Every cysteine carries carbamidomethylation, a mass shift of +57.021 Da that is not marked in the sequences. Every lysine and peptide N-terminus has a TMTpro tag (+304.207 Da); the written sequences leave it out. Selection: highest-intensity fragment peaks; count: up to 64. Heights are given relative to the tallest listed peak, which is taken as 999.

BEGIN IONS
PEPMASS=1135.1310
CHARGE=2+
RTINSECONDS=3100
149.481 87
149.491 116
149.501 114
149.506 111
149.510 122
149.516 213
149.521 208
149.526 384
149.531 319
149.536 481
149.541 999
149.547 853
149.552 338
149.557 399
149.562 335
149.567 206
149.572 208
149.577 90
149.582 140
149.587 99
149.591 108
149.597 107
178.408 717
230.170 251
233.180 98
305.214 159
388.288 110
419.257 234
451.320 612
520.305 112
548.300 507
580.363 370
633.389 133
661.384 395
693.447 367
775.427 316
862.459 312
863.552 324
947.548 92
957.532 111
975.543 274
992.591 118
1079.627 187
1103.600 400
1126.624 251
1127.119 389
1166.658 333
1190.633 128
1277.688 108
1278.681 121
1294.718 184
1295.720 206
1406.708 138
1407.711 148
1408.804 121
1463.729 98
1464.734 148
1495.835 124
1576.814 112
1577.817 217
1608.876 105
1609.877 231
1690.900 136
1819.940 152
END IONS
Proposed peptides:
  NEINSLQSSEGLLEK	0.99
Bond coverage: 14 of 14 | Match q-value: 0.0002 | Protein: Mediator of RNA polymerase II transcription subunit 17 (MED17, Q9NVC6) | Protein positions: 416-430 | Observed mass: 2268.247 Da | Order not fixed by the main ion series: none
Matched peaks: 305.214 [whole tag] | 419.257 [b1] | 451.320 [y1] | 520.305 [a2] | 548.300 [b2] | 580.363 [y2] | 633.389 [a3] | 661.384 [b3] | 693.447 [y3] | 775.427 [b4] | 862.459 [b5] | 863.552 [y5] | 947.548 [a6] | 957.532 [b6-H2O] | 975.543 [b6] | 992.591 [y6] | 1079.627 [y7] | 1103.600 [b7] | 1126.624 [parent-NH3++] | 1127.119 [parent-NH3++ 13C] | 1166.658 [y8] | 1190.633 [b8] | 1294.718 [y9] | 1295.720 [y9 13C] | 1406.708 [b10] | 1407.711 [b10 13C] | 1463.729 [b11] | 1464.734 [b11 13C] | 1576.814 [b12] | 1608.876 [y12]

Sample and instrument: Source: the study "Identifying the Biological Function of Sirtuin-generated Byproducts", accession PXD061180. Sample organism: Homo sapiens. Recorded for this sample: strain: HCT116; material: cell lysate; extract: soluble fraction after 48-58 °C heat gradient; multiplexed treatments: water control, O-acetyl-ADP-ribose, ADP-ribose, nicotinamide, NAD, AMP (1 mM each). The proteins underwent trypsin digestion. Instrument: Orbitrap Fusion Lumos; fragmentation: HCD.